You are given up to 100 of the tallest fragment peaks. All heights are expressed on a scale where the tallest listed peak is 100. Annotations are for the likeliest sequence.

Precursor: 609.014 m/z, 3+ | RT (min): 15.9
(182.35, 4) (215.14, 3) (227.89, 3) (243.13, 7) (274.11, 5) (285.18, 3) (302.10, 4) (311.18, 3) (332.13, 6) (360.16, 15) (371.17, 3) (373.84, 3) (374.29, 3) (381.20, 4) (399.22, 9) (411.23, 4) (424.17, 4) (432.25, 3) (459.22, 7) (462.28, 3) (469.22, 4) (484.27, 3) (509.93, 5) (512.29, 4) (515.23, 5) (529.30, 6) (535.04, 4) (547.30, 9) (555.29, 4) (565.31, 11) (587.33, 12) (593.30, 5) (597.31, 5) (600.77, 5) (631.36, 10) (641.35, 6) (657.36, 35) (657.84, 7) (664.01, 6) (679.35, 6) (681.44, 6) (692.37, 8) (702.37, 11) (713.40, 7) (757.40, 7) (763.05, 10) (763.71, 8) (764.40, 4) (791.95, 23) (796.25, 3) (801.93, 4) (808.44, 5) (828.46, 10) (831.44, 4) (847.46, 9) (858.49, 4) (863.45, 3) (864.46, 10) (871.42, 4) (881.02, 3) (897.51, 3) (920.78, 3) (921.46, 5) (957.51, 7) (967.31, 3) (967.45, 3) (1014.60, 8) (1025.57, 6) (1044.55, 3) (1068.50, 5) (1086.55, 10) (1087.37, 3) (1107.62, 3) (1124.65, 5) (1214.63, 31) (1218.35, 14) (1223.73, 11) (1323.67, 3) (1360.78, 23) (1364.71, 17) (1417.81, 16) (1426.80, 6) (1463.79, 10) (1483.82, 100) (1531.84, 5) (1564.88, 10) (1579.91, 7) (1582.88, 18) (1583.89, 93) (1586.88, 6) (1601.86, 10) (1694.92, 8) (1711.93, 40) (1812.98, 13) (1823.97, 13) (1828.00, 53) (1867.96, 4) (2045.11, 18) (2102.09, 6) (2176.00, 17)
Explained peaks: {"215.14": "a(2)", "243.13": "b(2)", "360.16": "y(3)", "399.22": "b(4)", "587.33": "y(5)", "657.36": "y(11)^2", "791.95": "y(14)^2", "828.46": "y(7)", "847.46": "y(15)-H2O^2", "957.51": "y(8)", "1086.55": "y(9)", "1107.62": "b(10)-H2O", "1214.63": "y(10)", "1426.80": "y(12)", "1483.82": "y(13)", "1564.88": "y(14)-H2O", "1582.88": "y(14)", "1694.92": "y(15)-NH3", "1711.93": "y(15)"}
Rank 1: LEVGIVKEEQLKVHGF (prob. 99%)
Modifications: none; Formula: C84H137N21O24; Share of listed intensity explained: 35%; From protein: Eukaryotic translation initiation factor 1b (Eif1b, Q9CXU9); Species: Mus musculus; Precursor neutral mass: 1824.020 Da; Order not fixed by the main ion series: Q10-L11, K12-V13, H14-F16

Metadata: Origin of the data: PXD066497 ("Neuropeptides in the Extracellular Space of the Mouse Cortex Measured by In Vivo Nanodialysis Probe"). Species of origin: Mus musculus. Protease digestion: not performed. Data acquired on timsTOF Pro.